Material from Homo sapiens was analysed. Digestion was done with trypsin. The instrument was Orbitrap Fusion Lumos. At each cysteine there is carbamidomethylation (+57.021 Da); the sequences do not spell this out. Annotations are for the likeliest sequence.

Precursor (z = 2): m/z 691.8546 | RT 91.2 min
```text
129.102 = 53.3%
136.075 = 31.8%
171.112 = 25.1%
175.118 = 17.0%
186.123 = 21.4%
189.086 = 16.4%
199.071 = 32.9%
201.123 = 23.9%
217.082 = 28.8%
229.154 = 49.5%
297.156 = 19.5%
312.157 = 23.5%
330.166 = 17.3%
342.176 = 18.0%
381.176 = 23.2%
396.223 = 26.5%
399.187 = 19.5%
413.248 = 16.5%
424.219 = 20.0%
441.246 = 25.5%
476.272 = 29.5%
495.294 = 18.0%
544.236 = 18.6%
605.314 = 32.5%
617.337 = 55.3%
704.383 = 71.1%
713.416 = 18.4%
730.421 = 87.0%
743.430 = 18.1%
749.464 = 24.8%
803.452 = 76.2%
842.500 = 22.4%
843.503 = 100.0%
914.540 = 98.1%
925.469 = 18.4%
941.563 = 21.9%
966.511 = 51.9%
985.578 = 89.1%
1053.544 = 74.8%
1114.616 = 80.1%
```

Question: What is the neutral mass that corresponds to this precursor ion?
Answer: (m/z − 1.00728) × 2 = 1381.695 Da.

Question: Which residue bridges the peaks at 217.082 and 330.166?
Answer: Delta = 113.084; match: leucine or isoleucine (L/I) (residue mass 113.084).

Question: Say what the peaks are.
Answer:
| m/z | ion |
|---|---|
| 476.27 | y4 |
| 605.31 | y5 |
| 704.38 | y6 |
| 803.45 | y7 |
| 966.51 | y8 |
| 1053.54 | y9 |
| 217.08 | b2 |
| 330.17 | b3 |
| 129.10 | y1-H2O |
| 199.07 | b2-H2O |
| 312.16 | b3-H2O |
| 399.19 | b4-H2O |
| 189.09 | a2 |
| 136.08 | imm. Y |

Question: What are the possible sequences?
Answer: ESLSYVVESIEK
Conf.: 99%
Further peaks fit a co-eluting peptide: LGVEAALINTNLR, charge 2, m/z 692.40; its peaks: b2 171.11, y1 175.12, y5 617.34, y6 730.42, y7 843.50, y8 914.54, y9 985.58, y10 1114.62